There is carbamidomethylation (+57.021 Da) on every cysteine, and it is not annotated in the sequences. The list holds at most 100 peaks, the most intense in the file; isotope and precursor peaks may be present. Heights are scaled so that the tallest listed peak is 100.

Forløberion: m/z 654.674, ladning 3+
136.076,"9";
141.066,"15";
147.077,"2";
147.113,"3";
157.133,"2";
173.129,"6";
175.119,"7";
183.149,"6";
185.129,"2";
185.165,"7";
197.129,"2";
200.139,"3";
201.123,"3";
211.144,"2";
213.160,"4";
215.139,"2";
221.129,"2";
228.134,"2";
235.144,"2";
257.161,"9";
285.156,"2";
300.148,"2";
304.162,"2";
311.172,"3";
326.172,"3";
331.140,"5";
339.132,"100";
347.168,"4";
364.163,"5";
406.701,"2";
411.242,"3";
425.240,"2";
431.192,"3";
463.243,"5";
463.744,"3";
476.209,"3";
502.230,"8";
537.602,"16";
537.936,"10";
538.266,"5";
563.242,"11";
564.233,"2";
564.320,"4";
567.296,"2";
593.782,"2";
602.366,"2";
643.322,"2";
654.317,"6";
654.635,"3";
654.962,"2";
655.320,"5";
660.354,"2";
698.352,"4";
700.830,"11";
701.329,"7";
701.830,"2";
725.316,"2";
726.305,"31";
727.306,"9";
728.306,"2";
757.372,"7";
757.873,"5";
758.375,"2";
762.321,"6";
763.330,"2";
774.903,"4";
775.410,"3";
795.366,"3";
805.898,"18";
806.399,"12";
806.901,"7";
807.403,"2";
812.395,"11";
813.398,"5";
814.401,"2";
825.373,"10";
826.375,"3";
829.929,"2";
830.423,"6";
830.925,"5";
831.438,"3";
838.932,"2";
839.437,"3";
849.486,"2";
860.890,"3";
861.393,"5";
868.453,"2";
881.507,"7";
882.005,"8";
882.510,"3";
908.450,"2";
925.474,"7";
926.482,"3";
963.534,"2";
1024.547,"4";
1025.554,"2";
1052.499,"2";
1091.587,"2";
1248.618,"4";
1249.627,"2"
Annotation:
- y(1), 175.119
- y(3), 347.168
- y(4), 476.209
- y(5), 563.242
- y(6), 726.305
- y(7), 825.373
- y(9), 1052.499
- y(11), 1248.618
- b(2), 213.160
- b(10), 1024.547
- a(2), 185.165
- int(PVN), 311.172
- int(PGFE), 431.192
- int(PGFEA), 502.230
- Imm-Y, 136.076
- y(6) isotope, 727.306
- y(6) 2nd isotope, 728.306
- y(7) isotope, 826.375
- b(10) isotope, 1025.554
- y(11) isotope, 1249.627
Likeliest peptide: LVPGFEAPVNLVYSEGN[Deamidated]R (prob. 98%)
Cleavages seen: 10 of 17
Residues the ladder does not order: L1-V2, P3-A7, P8-V9, G16-N17

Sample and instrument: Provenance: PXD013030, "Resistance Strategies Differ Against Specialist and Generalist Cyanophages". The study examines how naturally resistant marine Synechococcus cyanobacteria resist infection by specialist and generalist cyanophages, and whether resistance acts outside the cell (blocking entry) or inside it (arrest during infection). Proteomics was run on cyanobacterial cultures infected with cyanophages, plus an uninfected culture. The sample: organism: Synechococcus; treatment: cyanophage infection. The peptides result from digestion with trypsin. Instrument used: Q Exactive. Fragmentation used: HCD.